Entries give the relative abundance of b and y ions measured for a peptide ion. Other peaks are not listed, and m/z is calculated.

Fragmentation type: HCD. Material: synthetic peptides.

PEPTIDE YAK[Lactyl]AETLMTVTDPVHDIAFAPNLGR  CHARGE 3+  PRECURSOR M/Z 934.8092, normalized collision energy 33
175.119; 27 y1
232.140; 7 y2
235.108; 16 b2
345.224; 9 y3
425.221; 4 b7(2+)
435.224; 100 b3
506.261; 13 b4
556.320; 50 y5
605.820; 22 y11(2+)
627.357; 30 y6
635.304; 4 b5
703.881; 32 y13(2+)
761.394; 9 y14(2+)
774.426; 34 y7
811.918; 13 y15(2+)
845.463; 51 y8
861.452; 10 y16(2+)
911.976; 20 y17(2+)
958.547; 41 y9
977.496; 28 y18(2+)
980.476; 3 b8
1034.038; 12 y19(2+)
1073.574; 44 y10
1149.083; 16 y21(2+)
1184.602; 25 y22(2+)
1210.633; 44 y11
1309.701; 6 y12
1406.754; 84 y13
1521.781; 15 y14
1622.828; 26 y15
1721.897; 7 y16
1822.945; 7 y17

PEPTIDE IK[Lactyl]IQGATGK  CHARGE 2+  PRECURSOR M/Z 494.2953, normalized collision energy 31
147.113; 32 y1
204.134; 10 y2
281.153; 2 y6(2+)
305.182; 13 y3
306.689; 1 b5(2+)
314.207; 64 b2
337.695; 1 y7(2+)
342.208; 3 b6(2+)
376.219; 5 y4
427.292; 5 b3
437.753; 13 y8(2+)
561.299; 27 y6
612.372; 2 b5
674.383; 100 y7
683.409; 1 b6
841.478; 2 b8
874.499; 33 y8

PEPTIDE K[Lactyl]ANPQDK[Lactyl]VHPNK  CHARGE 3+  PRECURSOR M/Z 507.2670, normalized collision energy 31
131.081; 7 y2(2+)
147.113; 44 y1
242.132; 7 b4(2+)
248.137; 8 y4(2+)
261.156; 7 y2
272.160; 62 b2
297.672; 1 y5(2+)
358.208; 75 y3
386.203; 58 b3
397.730; 3 y6(2+)
455.243; 5 y7(2+)
483.256; 3 b4
495.267; 17 y4
513.267; 2 b8(2+)
519.272; 4 y8(2+)
567.799; 100 y9(2+)
581.796; 3 b9(2+)
594.336; 8 y5
611.315; 2 b5
624.820; 21 y10(2+)
660.339; 3 y11(2+)
726.342; 5 b6
794.452; 4 y6
909.479; 38 y7
926.458; 2 b7
1037.537; 11 y8
1134.590; 4 y9
1259.638; 1 b10

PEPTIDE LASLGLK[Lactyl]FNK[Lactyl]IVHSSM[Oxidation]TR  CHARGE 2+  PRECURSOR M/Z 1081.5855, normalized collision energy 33
175.119; 39 y1
185.128; 51 b2
272.160; 83 b3
385.245; 10 b4
442.266; 35 b5
510.234; 23 y4
555.350; 17 b6
597.266; 55 y5
734.325; 100 y6
755.466; 17 b7
804.414; 27 y12(2+)
833.393; 89 y7
889.467; 17 y14(2+)
946.477; 40 y8
1146.594; 21 y9
1216.694; 25 b10
1260.636; 45 y10
1407.705; 68 y11
1607.821; 31 y12
1777.927; 13 y14

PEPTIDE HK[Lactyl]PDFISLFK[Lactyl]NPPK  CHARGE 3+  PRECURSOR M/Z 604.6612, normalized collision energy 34
147.113; 65 y1
171.113; 69 y3(2+)
228.134; 17 y4(2+)
244.166; 22 y2
338.182; 65 b2
341.218; 100 y3
455.261; 21 y4
550.262; 18 b4
655.377; 28 y5
697.330; 52 b5
802.446; 40 y6
810.414; 13 b6
1002.562; 19 y8

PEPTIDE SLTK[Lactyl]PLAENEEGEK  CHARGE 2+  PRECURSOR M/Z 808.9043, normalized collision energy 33
147.113; 10 y1
201.123; 12 b2
302.171; 11 b3
333.177; 3 y3
558.264; 5 y10(2+)
658.322; 5 y11(2+)
705.305; 7 y6
765.388; 100 y13(2+)
834.348; 4 y7
905.385; 12 y8
1018.469; 5 y9
1115.521; 78 y10

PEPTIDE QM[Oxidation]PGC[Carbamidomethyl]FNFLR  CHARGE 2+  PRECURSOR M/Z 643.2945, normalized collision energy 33
175.119; 100 y1
276.101; 16 b2
288.203; 9 y2
435.271; 6 y3
549.314; 8 y4
696.383; 16 y5
913.435; 15 y7

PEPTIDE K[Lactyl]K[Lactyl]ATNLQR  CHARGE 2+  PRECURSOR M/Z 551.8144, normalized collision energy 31
175.119; 47 y1
303.178; 6 y2
401.239; 41 b2
416.262; 5 y3
472.277; 23 b3
530.305; 30 y4
573.324; 7 b4
631.352; 35 y5
687.367; 3 b5
702.389; 100 y6
800.451; 2 b6
902.505; 32 y7

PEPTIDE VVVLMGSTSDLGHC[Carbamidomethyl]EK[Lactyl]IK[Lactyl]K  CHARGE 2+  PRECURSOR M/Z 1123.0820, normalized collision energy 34
147.113; 12 y1
199.144; 94 b2
298.213; 100 b3
347.229; 55 y2
411.297; 21 b4
460.313; 11 y3
660.429; 10 y4
1143.583; 17 y8
1703.827; 13 y14

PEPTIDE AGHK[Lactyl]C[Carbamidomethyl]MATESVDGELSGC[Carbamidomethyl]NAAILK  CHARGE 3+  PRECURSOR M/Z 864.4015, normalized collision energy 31
129.066; 25 b2
147.113; 100 y1
187.144; 4 y3(2+)
260.197; 73 y2
266.125; 27 b3
313.639; 19 b5(2+)
373.281; 38 y3
423.729; 7 y8(2+)
444.318; 36 y4
466.241; 31 b4
573.239; 2 b10(2+)
616.819; 92 y12(2+)
629.398; 17 y6
708.798; 9 b13(2+)
723.867; 26 y14(2+)
767.383; 6 y15(2+)
773.319; 7 b14(2+)
828.349; 6 b7
829.861; 15 b15(2+)
831.904; 2 y16(2+)
846.450; 30 y8
917.946; 15 y18(2+)
1058.439; 8 b9
1166.504; 6 b22(2+)
1223.046; 1 b23(2+)
1232.630; 13 y12
1416.588; 3 b13
1658.715; 6 b15

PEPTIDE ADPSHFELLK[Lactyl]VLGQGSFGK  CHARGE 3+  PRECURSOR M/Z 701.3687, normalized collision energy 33
147.113; 6 y1
187.071; 4 b2
204.134; 13 y2
312.161; 1 y6(2+)
351.203; 18 y3
397.214; 3 y8(2+)
438.235; 12 y4
449.209; 2 b8(2+)
495.256; 26 y5
508.215; 7 b5
546.806; 2 y10(2+)
605.809; 12 b10(2+)
623.315; 7 y6
655.283; 8 b6
680.336; 100 y7
784.326; 21 b7
793.420; 76 y8
892.489; 44 y9
897.410; 39 b8
1010.494; 57 b9
1092.605; 12 y10
1210.610; 32 b10
1309.679; 8 b11